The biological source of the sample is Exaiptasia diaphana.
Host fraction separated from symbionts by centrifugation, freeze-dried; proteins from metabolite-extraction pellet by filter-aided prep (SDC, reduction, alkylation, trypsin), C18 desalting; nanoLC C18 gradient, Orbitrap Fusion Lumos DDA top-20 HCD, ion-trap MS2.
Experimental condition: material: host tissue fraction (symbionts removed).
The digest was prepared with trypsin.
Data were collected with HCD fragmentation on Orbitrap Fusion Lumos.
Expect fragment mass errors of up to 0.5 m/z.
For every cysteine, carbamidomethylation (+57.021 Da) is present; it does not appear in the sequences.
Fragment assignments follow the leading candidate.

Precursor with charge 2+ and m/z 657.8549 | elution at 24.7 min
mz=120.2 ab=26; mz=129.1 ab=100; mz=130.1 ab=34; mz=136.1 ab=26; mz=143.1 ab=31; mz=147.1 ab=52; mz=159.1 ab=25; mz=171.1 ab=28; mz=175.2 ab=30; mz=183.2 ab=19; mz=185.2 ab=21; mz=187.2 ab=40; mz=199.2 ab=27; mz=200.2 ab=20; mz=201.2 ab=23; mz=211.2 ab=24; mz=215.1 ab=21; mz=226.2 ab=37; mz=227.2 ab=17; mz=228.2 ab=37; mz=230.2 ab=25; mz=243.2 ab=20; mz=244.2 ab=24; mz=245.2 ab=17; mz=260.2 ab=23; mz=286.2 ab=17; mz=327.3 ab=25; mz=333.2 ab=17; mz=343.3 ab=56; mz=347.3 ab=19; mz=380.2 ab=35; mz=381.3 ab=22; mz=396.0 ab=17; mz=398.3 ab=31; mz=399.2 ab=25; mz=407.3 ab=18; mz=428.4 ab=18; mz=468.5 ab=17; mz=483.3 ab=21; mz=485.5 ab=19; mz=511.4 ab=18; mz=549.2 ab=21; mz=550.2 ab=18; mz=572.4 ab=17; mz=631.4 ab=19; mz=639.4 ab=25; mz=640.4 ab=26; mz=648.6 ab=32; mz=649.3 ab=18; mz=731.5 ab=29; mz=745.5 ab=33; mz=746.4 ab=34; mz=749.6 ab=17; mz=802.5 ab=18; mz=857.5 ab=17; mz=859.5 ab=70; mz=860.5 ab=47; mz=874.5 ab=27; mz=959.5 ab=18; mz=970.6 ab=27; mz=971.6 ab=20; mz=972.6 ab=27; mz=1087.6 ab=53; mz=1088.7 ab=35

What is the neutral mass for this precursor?
Result 1313.695 Da; calc: (m/z − 1.00728) × 2.

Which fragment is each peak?
147.1 = y1 +K, 347.3 = y3 +VT, 731.5 = y8, 802.5 = y9 +A, 859.5 = y10 +G, 972.6 = y11 +L, 1087.6 = y12 +D, 228.2 = b2 +IN, 343.3 = b3 +D, 129.1 = y1-H2O, 230.2 = y2-H2O, 211.2 = b2-NH3, 648.6 = precursor-H2O^2, 860.5 = y10 13C, 1088.7 = y12 13C

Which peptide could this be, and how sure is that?
INDLGAGNGGVVTK
Probability correct: 0.99